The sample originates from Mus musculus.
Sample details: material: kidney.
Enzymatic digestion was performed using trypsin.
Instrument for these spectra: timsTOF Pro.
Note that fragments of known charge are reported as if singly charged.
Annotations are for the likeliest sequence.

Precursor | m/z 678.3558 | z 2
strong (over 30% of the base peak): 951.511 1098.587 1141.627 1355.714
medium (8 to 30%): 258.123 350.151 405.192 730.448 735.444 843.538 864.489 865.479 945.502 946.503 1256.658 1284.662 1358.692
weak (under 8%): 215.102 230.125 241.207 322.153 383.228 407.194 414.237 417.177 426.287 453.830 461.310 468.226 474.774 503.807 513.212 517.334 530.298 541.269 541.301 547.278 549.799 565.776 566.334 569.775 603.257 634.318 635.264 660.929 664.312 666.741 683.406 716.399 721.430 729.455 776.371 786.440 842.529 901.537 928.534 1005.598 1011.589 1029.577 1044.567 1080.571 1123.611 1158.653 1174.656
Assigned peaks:
ion	m/z
a2	230.125
b2	258.123
b3	405.192
y4	517.334
y9++	549.799
b5-H2O	603.257
y10-NH3++	634.318
y6	735.444
y7	864.489
y8	951.511
y9-H2O	1080.571
y9	1098.587
y10	1284.662
Candidate: AWFSEAFGK[hydroxyisobutyryl]VK (tentative, 60%) or AWFSEAFGKVK[hydroxyisobutyryl] (doubtful, 25%)
The doubt is over which residue is modified.
Protein match: Apolipoprotein C-I (Apoc1, P34928) | Protein's organism: Mus musculus | Observed mass: 1354.697 Da